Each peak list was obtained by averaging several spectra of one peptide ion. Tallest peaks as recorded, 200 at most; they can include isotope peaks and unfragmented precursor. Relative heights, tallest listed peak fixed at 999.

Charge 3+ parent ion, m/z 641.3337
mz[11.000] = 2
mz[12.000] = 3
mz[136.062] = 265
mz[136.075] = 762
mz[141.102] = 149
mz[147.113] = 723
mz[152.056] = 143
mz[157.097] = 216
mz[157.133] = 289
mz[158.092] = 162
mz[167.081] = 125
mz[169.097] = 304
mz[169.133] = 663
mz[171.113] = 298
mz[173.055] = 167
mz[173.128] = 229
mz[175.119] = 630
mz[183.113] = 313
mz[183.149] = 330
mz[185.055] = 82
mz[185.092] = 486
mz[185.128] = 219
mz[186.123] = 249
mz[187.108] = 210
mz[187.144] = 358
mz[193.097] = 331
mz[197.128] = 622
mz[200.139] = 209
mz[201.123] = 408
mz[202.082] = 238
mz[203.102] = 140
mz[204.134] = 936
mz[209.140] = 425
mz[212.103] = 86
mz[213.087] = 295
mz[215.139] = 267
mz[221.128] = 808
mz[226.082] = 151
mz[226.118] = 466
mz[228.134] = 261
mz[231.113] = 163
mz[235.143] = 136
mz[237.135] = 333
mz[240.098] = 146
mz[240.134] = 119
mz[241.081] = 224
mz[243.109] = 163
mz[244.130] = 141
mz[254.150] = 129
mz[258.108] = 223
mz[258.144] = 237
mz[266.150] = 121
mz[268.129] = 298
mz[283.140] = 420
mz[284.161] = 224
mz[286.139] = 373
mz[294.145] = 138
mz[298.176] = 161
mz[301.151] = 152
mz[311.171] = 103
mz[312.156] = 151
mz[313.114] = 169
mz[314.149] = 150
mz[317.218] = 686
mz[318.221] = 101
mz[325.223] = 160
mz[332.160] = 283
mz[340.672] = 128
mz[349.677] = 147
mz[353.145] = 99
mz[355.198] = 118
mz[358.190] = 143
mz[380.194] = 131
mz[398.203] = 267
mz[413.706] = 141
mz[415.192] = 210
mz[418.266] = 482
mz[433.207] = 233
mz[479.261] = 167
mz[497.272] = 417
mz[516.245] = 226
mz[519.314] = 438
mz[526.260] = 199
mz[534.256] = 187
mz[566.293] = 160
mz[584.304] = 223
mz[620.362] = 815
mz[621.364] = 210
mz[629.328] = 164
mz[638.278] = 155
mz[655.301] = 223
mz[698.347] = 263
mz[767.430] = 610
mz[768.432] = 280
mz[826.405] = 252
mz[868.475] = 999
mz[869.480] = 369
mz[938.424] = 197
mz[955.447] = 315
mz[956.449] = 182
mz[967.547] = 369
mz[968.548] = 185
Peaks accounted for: y1+ +K at 147.11, y2+ +G at 204.13, y3+ +L at 317.22, y4+ +T at 418.27, y5+ +T at 519.31, y6+ +T at 620.36, y7+ +F at 767.43, y8+ +T at 868.48, y9+ +V at 967.55, b2+ +GD at 173.06, b3+ +K at 301.15, b4+ +P at 398.20, b5+ +V at 497.27, b6+ +S at 584.30, b7+ +N at 698.35, b7++ at 349.68, b8+ +Q at 826.41, b8++ at 413.71, b9+ +E at 955.45, y2-H2O+ at 186.12, y2-NH3+ at 187.11, y4-NH3++ at 201.12, b3-H2O+ at 283.14, b4-H2O+ at 380.19, b5-H2O+ at 479.26, b5-H2O++ at 240.13, b6-H2O+ at 566.29, b7-H2O++ at 340.67, b9-NH3+ at 938.42, int(PVS-H2O) at 266.15, int(PVS) at 284.16, int(KPV) at 325.22, int(PVSNQ) at 526.26, int(PVSNQE) at 655.30, y3+ 13C at 318.22, y6+ 13C at 621.36, y7+ 13C at 768.43, y8+ 13C at 869.48, b9+ 13C at 956.45, y9+ 13C at 968.55
Candidates:
- GDKPVSNQEVTFTTTLGK (99%)
Modified residues: none
Explained intensity: 45%
Order not shown by the fragments: G1-D2

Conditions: Sampled organism(s): Escherichia coli. The fragments were produced by HCD.